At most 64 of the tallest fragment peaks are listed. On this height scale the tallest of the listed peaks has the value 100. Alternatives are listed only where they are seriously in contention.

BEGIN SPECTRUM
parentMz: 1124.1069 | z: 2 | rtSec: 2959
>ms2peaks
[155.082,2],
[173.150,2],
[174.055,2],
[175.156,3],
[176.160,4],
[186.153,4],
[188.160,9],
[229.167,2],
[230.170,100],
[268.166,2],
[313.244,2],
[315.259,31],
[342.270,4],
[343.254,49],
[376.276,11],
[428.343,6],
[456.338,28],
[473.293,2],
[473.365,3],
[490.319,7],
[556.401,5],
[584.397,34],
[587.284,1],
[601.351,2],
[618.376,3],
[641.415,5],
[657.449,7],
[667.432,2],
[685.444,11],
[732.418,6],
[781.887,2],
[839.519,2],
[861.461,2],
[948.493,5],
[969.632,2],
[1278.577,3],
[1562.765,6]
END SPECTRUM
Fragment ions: {"155.082": "internal-PG", "230.170": "whole tag", "268.166": "internal-PGL", "315.259": "a(1)", "343.254": "b(1)", "376.276": "y(1)", "428.343": "a(2)", "456.338": "b(2)", "473.293": "y(2)-NH3", "490.319": "y(2)", "556.401": "a(3)", "584.397": "b(3)", "601.351": "y(3)-NH3", "618.376": "y(3)", "657.449": "a(4)", "667.432": "b(4)-H2O", "685.444": "b(4)", "732.418": "y(4)", "781.887": "y(11) 2+", "839.519": "b(6)", "861.461": "y(5)", "948.493": "y(6)", "1278.577": "y(8)-NH3", "1562.765": "y(11)"}
Candidates:
1. (tmt)-IIQTPGLW(diox)ESENQNK(tmt) (good, 85%)
2. other (speculative, 15%)
Molecular formula: C93[13C]8H161N23[15N]2O32
Bond coverage: 11 of 14
Organism: Mus musculus
Stretches of unproven order: P5-G6, L7-E9

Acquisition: Source organism: Mus musculus. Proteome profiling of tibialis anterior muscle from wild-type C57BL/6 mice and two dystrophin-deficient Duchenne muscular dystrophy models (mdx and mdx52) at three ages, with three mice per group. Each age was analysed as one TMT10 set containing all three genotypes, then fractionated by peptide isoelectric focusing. The sample: strain: C57BL/6 background; material: tibialis anterior muscle; health: mixed: healthy and Duchenne muscular dystrophy models; multiplexed genotypes: wild type, mdx, mdx52 (3 mice each); fraction: IEF fraction 58. Digestion of the proteins employed trypsin. Spectra from Q Exactive, fragmentation method HCD.